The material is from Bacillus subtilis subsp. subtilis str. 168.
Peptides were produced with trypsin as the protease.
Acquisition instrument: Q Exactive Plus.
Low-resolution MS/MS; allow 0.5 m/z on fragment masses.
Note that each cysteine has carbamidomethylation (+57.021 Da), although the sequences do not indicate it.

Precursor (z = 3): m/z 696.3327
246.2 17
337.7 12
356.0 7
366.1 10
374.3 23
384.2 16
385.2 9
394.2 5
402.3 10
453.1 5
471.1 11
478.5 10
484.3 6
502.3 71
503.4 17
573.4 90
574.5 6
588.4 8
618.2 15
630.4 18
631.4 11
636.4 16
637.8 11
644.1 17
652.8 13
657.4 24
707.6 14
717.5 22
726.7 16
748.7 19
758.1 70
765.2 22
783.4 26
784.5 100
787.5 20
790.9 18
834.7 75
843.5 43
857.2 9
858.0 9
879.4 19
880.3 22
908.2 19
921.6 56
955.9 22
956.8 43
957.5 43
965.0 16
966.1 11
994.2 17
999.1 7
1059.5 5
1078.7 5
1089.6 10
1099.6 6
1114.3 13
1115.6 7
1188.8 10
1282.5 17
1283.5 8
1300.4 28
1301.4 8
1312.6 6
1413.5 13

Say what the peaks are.
246.2 = y2; 374.3 = y3; 502.3 = y4; 573.4 = y5; 787.5 = y7; 394.2 = y7^2+; 652.8 = y11^2+; 726.7 = y12^2+; 843.5 = y14^2+; 965.0 = y17^2+; 402.3 = b5; 636.4 = b7; 783.4 = b8; 1300.4 = b12; 707.6 = b13^2+; 758.1 = b14^2+; 921.6 = b17^2+; 956.8 = b18^2+; 484.3 = y4-H2O; 657.4 = y6-NH3; 717.5 = y12-H2O^2+; 790.9 = y13-H2O^2+; 834.7 = y14-H2O^2+; 384.2 = b5-H2O; 618.2 = b7-H2O; 784.5 = b15-H2O^2+; 503.4 = y4 isotope; 574.5 = y5 isotope; 1301.4 = b12 isotope

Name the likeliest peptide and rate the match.
1. GTGSVSFFSEDWLTAQQAR, very high

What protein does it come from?
Uncharacterized protein YpeP (ypeP, P54164), residues 13 to 31.

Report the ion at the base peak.
The ion b15-H2O^2+ accounts for m/z 784.5: the first 15 residues (GTGSVSFFSEDWLTA), charge 2+ after loss of water.

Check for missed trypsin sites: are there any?
No, none.

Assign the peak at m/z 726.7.
Ion y12^2+ is the peak at m/z 726.7: the last 12 residues (FSEDWLTAQQAR), charge 2+.